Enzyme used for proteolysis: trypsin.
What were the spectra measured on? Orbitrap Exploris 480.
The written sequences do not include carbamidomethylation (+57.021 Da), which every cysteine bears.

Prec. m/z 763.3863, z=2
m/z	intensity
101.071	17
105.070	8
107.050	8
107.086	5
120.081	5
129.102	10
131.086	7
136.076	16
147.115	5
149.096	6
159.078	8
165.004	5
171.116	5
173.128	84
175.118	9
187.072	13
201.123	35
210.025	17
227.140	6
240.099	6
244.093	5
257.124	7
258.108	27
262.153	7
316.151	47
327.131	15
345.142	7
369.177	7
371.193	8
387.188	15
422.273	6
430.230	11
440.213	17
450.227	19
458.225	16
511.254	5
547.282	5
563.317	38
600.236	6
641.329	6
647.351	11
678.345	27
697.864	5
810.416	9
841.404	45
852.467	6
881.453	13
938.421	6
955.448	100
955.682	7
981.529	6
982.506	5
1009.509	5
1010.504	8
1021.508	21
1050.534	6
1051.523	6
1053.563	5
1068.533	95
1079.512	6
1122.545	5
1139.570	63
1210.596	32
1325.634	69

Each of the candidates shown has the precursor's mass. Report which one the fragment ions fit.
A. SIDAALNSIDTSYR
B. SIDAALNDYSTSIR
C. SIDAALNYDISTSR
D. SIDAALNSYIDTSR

Option C: SIDAALNYDISTSR. Matches among the b and y ions: 11 for A, 12 for B, 15 for C and 12 for D.

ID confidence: 90%
Explained peaks: 136.076 immonium Y, 159.078 int. DA-CO, 173.128 a2, 175.118 y1, 187.072 int. DA, 201.123 b2, 258.108 int. DAA, 262.153 y2, 316.151 b3, 369.177 b4-H2O, 371.193 int. IDAA, 387.188 b4, 430.230 a5, 440.213 b5-H2O, 450.227 y4, 458.225 b5, 563.317 y5, 678.345 y6, 841.404 y7, 938.421 y8-NH3, 955.448 y8, 1050.534 y9-H2O, 1068.533 y9, 1122.545 y10-NH3, 1139.570 y10, 1210.596 y11, 1325.634 y12